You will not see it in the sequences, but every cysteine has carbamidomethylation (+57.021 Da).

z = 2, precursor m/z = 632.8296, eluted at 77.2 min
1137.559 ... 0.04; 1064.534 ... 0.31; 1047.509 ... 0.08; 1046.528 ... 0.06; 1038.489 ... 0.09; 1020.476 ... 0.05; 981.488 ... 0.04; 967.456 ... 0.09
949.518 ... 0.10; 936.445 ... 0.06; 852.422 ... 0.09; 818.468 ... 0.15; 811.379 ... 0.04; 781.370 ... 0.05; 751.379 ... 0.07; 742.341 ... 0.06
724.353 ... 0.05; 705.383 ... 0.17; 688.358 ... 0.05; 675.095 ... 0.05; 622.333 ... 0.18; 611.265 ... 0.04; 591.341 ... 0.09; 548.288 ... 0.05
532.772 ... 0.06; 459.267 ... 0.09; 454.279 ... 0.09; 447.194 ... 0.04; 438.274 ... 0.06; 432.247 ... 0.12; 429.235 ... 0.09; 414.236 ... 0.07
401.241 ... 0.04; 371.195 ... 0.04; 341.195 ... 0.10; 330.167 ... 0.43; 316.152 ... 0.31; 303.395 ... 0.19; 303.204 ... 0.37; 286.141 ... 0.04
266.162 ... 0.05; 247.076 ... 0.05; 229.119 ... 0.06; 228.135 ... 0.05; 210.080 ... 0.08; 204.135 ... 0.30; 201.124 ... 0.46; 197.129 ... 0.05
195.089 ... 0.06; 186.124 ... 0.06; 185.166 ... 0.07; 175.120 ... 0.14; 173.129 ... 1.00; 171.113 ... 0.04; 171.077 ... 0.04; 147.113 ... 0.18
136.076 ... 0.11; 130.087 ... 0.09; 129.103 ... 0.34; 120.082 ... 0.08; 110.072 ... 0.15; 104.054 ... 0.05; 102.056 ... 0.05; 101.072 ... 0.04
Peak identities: 147.113 y1 +K, 341.195 y3 +GH, 454.279 y4 +L, 591.341 y5 +H, 705.383 y6 +N, 818.468 y7 +L, 1064.534 y9 +DM, 532.772 y9 2+, 201.124 b2 +SI, 316.152 b3 +D, 447.194 b4 +M, 811.379 b7 +LNH, 981.488 b9 +LG, 129.103 y1-H2O, 130.087 y1-NH3, 266.162 y2-H2O, 688.358 y6-NH3, 1046.528 y9-H2O, 1047.509 y9-NH3, 173.129 a2, 171.113 int LG, 195.089 int GH, 228.135 int LN, 229.119 int ID, 247.076 int DM, 104.054 imm. M, 110.072 imm. H
Leading candidate: SIDMLNHLGHK
Estimated confidence: 99%
Modified residues: none
Molecular formula: C54H89N17O16S
Intensity explained: 54%
Backbone bonds with an ion: 9 of 10
From protein: Isocitrate dehydrogenase (NAD(+)) 3 non-catalytic subunit gamma, isoform A (Idh3g, Q8MT18)
Peptide ends: one end was not made by the enzyme

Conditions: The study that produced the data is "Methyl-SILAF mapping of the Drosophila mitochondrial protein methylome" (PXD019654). Sampled organism(s): Drosophila melanogaster. Proteins were digested with trypsin. The fragments were produced by HCD.